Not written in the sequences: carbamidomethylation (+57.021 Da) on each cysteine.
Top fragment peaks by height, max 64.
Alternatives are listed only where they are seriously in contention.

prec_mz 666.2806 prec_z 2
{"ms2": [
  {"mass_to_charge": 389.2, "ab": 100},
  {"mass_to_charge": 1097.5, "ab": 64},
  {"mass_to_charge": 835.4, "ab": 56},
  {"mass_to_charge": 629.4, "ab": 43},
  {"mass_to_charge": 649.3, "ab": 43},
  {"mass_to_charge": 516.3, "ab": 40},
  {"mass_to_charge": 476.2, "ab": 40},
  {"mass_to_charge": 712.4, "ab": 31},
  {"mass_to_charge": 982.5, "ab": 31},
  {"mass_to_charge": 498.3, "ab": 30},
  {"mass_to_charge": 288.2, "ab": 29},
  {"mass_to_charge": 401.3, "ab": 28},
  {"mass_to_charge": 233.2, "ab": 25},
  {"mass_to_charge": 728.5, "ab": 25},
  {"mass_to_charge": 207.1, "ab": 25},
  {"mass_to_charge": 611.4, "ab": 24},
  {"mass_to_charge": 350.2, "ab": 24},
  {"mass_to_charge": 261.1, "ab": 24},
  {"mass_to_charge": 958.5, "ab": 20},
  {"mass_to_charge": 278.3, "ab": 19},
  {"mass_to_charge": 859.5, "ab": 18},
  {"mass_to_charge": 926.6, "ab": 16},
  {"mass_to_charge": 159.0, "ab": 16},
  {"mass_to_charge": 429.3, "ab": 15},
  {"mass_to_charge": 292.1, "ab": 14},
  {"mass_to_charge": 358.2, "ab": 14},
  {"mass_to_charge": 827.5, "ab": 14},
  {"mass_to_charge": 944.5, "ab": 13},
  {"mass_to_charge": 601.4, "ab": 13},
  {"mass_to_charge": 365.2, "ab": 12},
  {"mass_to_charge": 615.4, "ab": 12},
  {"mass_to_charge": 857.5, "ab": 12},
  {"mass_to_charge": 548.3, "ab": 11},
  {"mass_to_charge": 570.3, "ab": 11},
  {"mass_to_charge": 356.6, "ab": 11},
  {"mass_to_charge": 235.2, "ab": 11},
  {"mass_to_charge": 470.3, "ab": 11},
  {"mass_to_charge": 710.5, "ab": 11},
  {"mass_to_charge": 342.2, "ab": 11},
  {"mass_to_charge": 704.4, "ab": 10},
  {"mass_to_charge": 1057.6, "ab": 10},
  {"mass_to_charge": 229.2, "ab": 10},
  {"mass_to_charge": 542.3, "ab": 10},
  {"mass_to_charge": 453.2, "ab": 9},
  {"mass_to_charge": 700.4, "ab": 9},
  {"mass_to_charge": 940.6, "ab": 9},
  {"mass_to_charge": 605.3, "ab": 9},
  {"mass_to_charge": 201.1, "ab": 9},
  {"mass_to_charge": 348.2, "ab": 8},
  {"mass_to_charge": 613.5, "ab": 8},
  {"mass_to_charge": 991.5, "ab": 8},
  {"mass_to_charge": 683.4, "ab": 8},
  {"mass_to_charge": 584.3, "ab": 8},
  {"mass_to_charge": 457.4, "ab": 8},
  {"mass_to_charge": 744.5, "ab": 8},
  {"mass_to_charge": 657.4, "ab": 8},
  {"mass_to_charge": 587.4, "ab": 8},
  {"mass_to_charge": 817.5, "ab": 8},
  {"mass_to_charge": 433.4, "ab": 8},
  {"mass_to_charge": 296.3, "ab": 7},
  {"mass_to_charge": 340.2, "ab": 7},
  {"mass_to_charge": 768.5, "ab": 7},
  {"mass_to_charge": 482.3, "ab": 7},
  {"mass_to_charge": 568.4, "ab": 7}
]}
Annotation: {"433.4": "y3+ +REE", "548.3": "y4+ +D", "649.3": "y5+ +T", "835.4": "y6+ +W", "982.5": "y7+ +F", "1097.5": "y8+ +D", "235.2": "b2+ +SF", "350.2": "b3+ +D", "683.4": "b5+ +FW", "817.5": "y6-H2O+", "207.1": "a2+", "657.4": "precursor-H2O++", "159.0": "immonium W"}
Assignment: SFDFWTDREE
Confidence: 99%
Alternative assignments: none close
Modified residues: none
Formula: C60H78N14O21
Monoisotopic mass: 1330.5466 Da
Error: +0.0 ppm
Matched intensity: 27%
Bonds covered: 6 of 9
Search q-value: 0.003

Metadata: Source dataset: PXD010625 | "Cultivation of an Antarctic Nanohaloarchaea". Conditions of this sample: run type: fraction series; organism: Candidatus Nanohaloarchaeum antarcticus with Halorubrum lacusprofundi (enrichment co-culture); material: cells (whole cell protein extract); extract: SDS-PAGE gel slice, in-gel trypsin digest; fraction: gel slice 175-315 kDa. For digestion, trypsin was used. Measured on Orbitrap Fusion Lumos. Fragment m/z values are accurate only to about 0.5.